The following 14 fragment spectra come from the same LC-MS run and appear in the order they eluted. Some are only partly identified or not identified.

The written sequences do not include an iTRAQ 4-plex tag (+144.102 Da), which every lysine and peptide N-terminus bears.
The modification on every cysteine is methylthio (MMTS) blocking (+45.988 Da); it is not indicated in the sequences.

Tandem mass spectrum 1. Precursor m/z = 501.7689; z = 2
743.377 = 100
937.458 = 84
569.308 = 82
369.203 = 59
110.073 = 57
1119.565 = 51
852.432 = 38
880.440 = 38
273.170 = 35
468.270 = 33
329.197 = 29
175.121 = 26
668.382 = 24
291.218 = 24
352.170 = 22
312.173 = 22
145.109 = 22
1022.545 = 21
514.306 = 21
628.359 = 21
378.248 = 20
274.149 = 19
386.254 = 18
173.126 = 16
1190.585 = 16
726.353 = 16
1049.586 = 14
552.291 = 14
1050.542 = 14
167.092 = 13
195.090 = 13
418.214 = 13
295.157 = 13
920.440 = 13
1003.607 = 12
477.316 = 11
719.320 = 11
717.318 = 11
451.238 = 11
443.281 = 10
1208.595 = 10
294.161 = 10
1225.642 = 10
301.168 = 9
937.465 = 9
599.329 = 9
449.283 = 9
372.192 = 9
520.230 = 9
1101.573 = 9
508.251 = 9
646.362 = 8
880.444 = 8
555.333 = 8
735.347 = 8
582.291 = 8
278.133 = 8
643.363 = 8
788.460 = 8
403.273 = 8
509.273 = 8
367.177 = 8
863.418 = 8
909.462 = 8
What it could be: unassigned
Observed mass: 1001.523 Da

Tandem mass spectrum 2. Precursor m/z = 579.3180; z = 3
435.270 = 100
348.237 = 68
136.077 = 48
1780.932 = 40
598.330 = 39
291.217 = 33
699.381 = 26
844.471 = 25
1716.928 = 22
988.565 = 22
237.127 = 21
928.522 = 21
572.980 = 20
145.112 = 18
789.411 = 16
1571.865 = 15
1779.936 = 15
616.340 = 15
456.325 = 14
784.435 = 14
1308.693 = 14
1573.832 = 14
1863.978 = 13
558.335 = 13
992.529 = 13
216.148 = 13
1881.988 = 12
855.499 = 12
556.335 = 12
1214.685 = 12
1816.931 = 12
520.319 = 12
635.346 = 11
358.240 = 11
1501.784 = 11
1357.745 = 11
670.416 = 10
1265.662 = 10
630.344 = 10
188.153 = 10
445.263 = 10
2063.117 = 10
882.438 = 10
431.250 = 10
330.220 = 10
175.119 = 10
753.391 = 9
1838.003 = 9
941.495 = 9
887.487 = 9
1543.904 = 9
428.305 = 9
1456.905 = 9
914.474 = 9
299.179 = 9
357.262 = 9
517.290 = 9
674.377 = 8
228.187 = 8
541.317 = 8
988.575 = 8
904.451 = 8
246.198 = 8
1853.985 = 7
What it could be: {"VIVVDDQSTDGTAK": "75%"}
Observed mass: 1734.932 Da
Fragment annotation:
- y1+ +K, 291.217
- y4+ +GTA, 520.319
- y5+ +D, 635.346
- b2+ +VI, 357.262
- b3+ +V, 456.325
- b5+ +VD, 670.416

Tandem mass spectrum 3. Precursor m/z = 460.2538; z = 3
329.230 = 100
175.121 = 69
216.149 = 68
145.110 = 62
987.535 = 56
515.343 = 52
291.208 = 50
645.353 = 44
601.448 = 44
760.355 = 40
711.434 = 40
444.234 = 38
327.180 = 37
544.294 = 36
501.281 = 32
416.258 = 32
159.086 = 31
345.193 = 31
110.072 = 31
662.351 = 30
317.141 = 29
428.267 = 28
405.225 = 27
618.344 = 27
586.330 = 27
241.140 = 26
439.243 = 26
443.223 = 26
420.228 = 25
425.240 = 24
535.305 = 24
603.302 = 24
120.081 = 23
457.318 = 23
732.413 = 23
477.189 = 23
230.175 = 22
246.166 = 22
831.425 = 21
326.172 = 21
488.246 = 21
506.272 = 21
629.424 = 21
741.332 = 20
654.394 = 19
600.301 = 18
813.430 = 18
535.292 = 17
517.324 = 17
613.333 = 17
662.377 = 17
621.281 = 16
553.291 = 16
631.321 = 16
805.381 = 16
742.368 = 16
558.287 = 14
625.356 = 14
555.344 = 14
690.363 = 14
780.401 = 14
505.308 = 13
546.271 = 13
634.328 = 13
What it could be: no reliable match
Observed mass: 1377.740 Da

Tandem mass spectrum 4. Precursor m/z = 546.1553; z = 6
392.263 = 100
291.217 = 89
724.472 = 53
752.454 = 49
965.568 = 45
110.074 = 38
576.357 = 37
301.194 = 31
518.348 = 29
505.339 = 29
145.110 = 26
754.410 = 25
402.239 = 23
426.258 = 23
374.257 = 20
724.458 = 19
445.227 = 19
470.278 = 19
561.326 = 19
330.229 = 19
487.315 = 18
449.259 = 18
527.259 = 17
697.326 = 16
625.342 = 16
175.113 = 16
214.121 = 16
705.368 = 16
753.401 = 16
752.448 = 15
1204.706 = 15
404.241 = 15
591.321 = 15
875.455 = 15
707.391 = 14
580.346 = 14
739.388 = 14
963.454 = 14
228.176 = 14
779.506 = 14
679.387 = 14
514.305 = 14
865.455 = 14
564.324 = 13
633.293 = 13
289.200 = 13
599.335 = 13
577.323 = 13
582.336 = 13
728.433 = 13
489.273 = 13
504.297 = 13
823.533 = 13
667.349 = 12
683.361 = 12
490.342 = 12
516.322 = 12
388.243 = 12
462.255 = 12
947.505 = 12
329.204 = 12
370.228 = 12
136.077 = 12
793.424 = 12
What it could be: no peptide assigned
Observed mass: 3270.888 Da

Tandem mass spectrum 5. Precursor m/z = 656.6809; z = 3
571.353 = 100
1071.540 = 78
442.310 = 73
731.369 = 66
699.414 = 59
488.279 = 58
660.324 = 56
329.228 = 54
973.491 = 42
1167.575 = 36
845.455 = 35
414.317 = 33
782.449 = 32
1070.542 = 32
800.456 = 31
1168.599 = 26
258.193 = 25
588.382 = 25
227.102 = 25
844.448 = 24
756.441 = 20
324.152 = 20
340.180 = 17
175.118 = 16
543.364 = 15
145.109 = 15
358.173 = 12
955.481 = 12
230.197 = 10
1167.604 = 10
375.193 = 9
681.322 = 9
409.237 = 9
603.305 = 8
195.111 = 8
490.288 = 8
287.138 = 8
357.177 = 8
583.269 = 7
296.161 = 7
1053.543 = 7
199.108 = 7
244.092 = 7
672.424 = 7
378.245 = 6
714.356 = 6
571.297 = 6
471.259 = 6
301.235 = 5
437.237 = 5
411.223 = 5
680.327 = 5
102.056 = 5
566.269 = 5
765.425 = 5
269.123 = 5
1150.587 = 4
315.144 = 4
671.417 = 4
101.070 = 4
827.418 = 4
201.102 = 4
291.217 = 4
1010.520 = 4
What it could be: {"LALEQTPPELAGDIAER selected as M+1": "90%"}
Backbone bonds with an ion: 15 of 16
Observed mass: 1967.021 Da (M+1 peak)
Fragment annotation:
- y1+ +R, 175.118
- y3+ +AE, 375.193
- y4+ +I, 488.279
- y5+ +D, 603.305
- y6+ +G, 660.324
- y7+ +A, 731.369
- y8+ +L, 844.448
- y9+ +E, 973.491
- y10+ +P, 1070.542
- y11+ +P, 1167.604
- b1+ +L, 258.193
- b2+ +A, 329.228
- b3+ +L, 442.310
- b4+ +E, 571.353
- b5+ +Q, 699.414
- b6+ +T, 800.456
- y2-NH3+, 287.138
- y3-NH3+, 358.173
- y4-NH3+, 471.259
- y7-H2O++, 357.177
- y8-NH3+, 827.418
- y9-H2O+, 955.481
- b6-H2O+, 782.449
- a1+, 230.197
- a2+, 301.235
- a3+, 414.317
- a5+, 671.417
- PP internal, 195.111
- TP internal, 199.108
- PE internal, 227.102
- AGD internal, 244.092
- TPP internal, 296.161
- PPE internal, 324.152
- PELA internal, 411.223
- PPEL internal, 437.237
- PELAGD internal, 583.269
- imm. Q, 101.070
- imm. E, 102.056
- tag ion, 145.109
- a5+ iso1, 672.424
- y8+ iso1, 845.455
- y10+ iso1, 1071.540
- y11+ iso1, 1168.599

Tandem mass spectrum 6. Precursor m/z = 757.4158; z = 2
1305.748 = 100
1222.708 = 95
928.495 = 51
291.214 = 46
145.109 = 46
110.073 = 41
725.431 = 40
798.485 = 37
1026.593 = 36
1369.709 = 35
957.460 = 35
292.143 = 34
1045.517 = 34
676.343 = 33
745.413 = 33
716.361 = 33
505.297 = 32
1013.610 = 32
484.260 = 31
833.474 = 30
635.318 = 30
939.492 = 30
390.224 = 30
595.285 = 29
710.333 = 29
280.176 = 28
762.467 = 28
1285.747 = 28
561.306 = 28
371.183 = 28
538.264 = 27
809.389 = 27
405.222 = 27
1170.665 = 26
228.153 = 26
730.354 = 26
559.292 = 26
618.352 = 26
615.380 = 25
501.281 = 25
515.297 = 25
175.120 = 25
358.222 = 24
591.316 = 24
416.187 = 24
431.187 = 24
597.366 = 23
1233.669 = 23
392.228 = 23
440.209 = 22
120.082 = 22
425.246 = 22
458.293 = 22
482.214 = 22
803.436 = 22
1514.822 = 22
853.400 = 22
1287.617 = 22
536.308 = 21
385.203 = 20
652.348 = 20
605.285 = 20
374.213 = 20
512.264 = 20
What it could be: unassigned
Observed mass: 1512.817 Da

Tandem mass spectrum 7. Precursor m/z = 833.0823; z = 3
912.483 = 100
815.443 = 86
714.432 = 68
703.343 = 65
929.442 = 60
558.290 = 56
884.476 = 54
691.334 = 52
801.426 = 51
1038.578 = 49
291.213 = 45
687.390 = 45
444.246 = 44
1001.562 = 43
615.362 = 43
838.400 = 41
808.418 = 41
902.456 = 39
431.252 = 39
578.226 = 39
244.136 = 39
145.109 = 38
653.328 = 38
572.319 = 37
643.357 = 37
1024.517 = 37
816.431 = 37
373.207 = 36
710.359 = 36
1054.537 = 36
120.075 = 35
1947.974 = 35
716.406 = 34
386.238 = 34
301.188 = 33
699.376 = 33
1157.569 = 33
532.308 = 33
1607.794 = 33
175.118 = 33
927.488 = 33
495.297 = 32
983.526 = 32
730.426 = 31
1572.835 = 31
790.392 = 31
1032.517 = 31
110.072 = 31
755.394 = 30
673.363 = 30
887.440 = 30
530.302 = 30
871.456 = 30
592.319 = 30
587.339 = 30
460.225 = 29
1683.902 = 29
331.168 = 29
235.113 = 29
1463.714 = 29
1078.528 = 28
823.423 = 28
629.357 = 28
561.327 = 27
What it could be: no peptide assigned
Observed mass: 2496.225 Da

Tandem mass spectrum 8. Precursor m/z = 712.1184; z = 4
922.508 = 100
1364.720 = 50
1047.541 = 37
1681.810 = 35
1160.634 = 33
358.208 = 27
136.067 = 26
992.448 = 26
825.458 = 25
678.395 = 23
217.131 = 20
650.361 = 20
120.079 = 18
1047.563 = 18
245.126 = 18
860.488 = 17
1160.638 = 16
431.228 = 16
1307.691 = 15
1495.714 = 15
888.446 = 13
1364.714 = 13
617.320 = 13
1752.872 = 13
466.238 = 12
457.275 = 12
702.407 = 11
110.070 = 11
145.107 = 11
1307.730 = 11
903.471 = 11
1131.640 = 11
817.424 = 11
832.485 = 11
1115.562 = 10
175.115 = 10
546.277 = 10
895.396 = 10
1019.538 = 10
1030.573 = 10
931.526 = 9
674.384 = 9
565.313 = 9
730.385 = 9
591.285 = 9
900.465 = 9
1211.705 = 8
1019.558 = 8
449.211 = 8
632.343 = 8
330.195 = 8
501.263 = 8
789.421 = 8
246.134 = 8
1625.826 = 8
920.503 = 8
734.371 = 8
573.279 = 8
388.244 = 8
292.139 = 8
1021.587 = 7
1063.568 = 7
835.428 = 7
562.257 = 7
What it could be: no peptide assigned
Observed mass: 2844.444 Da

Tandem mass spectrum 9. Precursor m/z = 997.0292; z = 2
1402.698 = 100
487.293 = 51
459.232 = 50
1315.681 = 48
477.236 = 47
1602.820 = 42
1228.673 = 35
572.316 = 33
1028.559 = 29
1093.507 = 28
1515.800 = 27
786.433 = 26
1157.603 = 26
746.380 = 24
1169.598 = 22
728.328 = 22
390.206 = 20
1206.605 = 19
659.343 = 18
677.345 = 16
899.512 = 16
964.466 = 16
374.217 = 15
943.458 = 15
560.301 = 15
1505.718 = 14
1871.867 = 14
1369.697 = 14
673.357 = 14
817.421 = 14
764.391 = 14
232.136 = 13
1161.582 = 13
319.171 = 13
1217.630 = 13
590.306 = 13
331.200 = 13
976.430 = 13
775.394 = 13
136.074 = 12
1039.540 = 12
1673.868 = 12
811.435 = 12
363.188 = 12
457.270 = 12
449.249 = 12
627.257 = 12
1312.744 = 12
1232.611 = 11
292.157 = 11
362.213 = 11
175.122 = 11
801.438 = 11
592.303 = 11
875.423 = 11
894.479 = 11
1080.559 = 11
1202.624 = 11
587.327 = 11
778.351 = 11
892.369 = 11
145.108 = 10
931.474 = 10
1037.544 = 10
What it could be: {"GLWREAVM[Oxidation]EKDAAGR": "40%"}
Observed mass: 1992.044 Da
Fragment annotation:
- y1+ +R, 175.122
- y2+ +G, 232.136
- y4+ +AA, 374.217
- b5+, 786.433
- b9+, 1232.611
- b11-NH3+, 1602.820
- b12-NH3+, 1673.868
- tag ion, 145.108

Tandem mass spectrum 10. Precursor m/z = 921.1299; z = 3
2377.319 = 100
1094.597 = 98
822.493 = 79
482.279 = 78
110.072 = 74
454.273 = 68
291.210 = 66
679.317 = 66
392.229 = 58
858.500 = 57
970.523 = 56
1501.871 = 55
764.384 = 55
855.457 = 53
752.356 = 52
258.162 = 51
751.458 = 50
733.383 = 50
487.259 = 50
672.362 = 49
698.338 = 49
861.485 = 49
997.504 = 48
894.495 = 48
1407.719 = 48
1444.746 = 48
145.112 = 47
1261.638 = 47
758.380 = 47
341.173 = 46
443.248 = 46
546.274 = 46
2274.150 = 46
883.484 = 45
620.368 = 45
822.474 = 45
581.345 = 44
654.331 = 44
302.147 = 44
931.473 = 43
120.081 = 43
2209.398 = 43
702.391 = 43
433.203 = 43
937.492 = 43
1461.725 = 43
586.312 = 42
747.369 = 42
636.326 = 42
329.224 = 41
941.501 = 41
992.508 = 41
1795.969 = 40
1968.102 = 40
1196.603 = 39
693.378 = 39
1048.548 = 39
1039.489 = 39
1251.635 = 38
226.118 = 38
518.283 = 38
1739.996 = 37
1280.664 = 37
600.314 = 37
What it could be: unassigned
Observed mass: 2760.368 Da

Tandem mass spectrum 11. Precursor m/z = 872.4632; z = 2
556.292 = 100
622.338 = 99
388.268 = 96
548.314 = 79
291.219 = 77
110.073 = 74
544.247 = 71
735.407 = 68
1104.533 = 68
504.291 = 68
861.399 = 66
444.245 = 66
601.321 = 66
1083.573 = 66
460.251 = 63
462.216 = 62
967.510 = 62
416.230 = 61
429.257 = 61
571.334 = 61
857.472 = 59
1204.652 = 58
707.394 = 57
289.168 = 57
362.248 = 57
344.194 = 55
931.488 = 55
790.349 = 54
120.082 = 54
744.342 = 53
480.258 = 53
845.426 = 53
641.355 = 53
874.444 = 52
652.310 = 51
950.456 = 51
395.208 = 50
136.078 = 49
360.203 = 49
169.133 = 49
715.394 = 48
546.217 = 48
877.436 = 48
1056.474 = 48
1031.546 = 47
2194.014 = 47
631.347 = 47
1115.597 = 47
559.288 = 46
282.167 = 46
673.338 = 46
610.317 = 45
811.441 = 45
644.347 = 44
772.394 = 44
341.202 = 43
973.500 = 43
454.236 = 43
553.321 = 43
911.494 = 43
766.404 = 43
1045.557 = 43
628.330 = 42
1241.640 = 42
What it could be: unassigned
Observed mass: 1742.912 Da

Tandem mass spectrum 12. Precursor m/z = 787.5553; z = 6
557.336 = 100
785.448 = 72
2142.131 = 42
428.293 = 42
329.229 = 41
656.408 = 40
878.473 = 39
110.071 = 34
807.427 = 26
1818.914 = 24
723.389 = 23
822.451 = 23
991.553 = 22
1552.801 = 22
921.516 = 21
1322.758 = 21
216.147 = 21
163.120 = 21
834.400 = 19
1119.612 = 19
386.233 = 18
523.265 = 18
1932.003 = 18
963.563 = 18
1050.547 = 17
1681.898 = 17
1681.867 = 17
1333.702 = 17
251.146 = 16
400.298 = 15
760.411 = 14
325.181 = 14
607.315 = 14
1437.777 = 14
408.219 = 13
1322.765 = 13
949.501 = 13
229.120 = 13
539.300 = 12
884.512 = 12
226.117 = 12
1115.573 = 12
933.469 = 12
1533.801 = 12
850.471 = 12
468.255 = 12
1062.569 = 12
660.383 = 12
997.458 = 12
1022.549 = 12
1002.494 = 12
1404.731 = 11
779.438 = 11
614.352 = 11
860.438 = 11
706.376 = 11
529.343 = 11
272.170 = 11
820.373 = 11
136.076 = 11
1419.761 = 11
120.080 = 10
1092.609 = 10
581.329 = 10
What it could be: none found
Observed mass: 4719.288 Da

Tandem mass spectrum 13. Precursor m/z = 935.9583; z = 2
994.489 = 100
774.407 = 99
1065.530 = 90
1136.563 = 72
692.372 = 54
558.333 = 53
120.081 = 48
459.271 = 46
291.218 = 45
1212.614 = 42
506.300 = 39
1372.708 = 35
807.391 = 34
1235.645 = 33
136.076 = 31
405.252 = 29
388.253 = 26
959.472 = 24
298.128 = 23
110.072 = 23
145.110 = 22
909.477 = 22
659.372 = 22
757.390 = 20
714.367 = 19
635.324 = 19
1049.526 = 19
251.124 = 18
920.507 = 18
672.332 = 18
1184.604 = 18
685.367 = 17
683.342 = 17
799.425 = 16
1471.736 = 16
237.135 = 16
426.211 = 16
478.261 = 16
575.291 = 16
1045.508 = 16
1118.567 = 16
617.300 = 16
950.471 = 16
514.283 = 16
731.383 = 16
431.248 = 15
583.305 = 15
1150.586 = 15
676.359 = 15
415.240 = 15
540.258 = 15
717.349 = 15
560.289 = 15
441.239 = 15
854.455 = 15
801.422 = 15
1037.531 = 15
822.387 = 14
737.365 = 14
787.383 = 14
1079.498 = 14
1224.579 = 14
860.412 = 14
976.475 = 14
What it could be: no reliable match
Observed mass: 1869.902 Da

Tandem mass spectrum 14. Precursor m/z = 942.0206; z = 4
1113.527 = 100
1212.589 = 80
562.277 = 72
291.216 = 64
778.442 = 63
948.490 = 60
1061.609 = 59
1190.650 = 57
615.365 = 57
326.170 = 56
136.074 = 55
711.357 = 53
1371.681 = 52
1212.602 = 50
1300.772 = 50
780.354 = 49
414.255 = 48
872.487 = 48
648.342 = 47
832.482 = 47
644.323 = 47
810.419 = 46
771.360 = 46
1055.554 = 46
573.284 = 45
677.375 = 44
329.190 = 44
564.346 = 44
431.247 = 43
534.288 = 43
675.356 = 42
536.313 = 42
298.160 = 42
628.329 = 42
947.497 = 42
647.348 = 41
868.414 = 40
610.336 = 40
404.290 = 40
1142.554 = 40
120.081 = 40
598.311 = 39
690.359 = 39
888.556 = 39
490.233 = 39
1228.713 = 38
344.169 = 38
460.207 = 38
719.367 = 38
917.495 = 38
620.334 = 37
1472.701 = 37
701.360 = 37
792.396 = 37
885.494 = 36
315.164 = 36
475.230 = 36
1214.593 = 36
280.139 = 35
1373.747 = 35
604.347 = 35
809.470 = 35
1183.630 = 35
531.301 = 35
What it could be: unidentified
Observed mass: 3764.053 Da

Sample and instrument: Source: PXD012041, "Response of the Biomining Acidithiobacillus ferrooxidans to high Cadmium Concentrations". This sample is of Acidithiobacillus ferrooxidans ATCC 53993 origin. Conditions of this sample: strain: ATCC 53993; material: cells; itraq mix: control (114), adapted to 100 mM CdSO4 (115), 60 min shock in 75 mM CdSO4 (116). Protein digestion was performed with trypsin. Acquired on TripleTOF 5600.